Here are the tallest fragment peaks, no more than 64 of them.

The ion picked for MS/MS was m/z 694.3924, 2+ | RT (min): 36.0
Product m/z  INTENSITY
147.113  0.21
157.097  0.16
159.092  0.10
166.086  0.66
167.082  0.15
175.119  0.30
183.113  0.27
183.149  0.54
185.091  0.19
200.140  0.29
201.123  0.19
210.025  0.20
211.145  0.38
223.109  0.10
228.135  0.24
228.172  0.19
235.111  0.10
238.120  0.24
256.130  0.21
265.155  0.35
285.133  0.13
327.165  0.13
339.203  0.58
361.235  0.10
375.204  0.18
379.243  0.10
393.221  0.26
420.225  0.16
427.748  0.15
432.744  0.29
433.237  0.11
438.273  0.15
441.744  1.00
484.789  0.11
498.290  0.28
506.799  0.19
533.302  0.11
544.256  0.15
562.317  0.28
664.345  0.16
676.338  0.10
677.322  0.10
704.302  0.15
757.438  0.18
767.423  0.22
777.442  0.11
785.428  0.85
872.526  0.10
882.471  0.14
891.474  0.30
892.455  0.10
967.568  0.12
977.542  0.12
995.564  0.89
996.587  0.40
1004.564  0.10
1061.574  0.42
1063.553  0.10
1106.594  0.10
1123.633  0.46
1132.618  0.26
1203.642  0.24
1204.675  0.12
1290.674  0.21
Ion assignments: 166.086 [y1+ +F], 265.155 [y2+ +V], 393.221 [y3+ +Q], 379.243 [b3+ +KIH], 785.428 [b7+], 882.471 [b8+ +P], 441.744 [b8++], 995.564 [b9+ +I], 498.290 [b9++], 1123.633 [b10+ +Q], 562.317 [b10++], 375.204 [y3-H2O+], 757.438 [y7-H2O+], 361.235 [b3-H2O+], 767.423 [b7-H2O+], 432.744 [b8-H2O++], 433.237 [b8-NH3++], 977.542 [b9-H2O+], 1106.594 [b10-NH3+], 1204.675 [b11-H2O+], 967.568 [a9+], 183.149 [internal-PI-CO], 200.140 [internal-QV-CO], 211.145 [internal-PI], 228.135 [internal-QV], 285.133 [internal-HF], 339.203 [internal-PIQ], 438.273 [internal-PIQV]
ID: KIHFSTAPIQVF, probability 99%
Molecular formula: C67H102N16O16
Calculated monoisotopic mass: 1386.7660 Da
Explained intensity: 59%
Bond coverage: 6 of 11
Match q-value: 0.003
Order not shown by the fragments: K1-H3, F4-A7

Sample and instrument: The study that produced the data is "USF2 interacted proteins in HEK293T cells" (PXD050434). Sample: Homo sapiens. Experimental condition: strain: HEK293T; material: cells; genotype: overexpression of GFP-USF2; treatment: GFP-Trap pull-down (bait GFP-USF2); extract: GFP-Trap eluate. Proteins were proteolysed with trypsin. How were the spectra acquired? On Orbitrap Exploris 240, using HCD.